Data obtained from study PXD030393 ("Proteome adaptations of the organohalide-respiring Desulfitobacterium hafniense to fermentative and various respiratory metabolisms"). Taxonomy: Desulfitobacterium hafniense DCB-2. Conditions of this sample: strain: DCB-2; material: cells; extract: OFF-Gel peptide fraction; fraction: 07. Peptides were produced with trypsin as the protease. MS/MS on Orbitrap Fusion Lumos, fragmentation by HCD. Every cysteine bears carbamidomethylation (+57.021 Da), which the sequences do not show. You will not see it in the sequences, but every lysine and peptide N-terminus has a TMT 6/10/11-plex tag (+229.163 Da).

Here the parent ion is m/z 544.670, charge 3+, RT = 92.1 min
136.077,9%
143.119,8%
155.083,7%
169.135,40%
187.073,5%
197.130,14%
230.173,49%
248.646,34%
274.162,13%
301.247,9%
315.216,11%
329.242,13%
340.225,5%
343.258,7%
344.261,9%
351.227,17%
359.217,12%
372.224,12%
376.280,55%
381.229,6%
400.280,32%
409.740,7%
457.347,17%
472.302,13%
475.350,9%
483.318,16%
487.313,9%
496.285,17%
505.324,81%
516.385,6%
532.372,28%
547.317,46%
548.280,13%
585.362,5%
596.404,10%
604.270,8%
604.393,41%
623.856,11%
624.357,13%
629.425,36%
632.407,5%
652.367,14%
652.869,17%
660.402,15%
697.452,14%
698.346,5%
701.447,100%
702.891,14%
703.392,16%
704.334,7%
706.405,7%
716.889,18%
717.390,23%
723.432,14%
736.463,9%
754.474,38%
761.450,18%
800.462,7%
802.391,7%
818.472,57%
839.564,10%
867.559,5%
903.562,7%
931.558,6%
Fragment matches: y1 (376.280), y2 (505.324), y3 (604.393), y4 (701.447), y4(2+) (351.227), b1 (329.242), b2 (400.280), b3 (547.317), b4 (660.402), b5 (761.450), b6 (818.472), b7 (931.558), y2-H2O (487.313), b3-CH4SO (483.318), b4-CH4SO (596.404), b5-CH4SO (697.452), b6-CH4SO (754.474), b6-H2O (800.462), b7-CH4SO (867.559), a1 (301.247), a4 (632.407), a7 (903.562), PV-CO internal (169.135), PV internal (197.130), cleaved tag (230.173)
Candidate sequences:
- VAM[Oxidation]LTGIPVEK: 99%
Elemental formula: C68[13C]8H132N14[15N]2O20S; Theoretical neutral mass: 1630.9734 Da; Cleavages seen: 10 of 10; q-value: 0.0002; From protein: Trimethylamine-N-oxide reductase (Cytochrome c) (Dhaf_4918, B8G0H6); Taxon: Desulfitobacterium hafniense; Measured neutral mass: 1630.988 Da